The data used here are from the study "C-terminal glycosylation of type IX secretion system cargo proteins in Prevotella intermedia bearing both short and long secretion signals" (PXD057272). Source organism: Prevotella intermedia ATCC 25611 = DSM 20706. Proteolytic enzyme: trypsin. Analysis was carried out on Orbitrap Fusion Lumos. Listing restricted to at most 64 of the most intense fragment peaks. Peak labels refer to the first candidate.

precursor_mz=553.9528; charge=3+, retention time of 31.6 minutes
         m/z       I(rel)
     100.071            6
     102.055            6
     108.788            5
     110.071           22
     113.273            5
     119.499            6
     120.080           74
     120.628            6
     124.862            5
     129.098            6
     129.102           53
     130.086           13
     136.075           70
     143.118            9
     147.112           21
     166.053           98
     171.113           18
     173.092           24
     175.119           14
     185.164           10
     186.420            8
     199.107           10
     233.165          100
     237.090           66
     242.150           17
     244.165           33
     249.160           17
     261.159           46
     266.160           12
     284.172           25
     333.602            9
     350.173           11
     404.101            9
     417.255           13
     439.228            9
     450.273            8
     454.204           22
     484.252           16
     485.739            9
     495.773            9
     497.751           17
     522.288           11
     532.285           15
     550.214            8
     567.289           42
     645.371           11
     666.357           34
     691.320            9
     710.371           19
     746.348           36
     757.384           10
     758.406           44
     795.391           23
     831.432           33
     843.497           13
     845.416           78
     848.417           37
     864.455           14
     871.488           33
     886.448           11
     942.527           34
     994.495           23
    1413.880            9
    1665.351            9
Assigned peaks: nothing assigned
Top hit: unidentified
Measured neutral mass: 1658.837 Da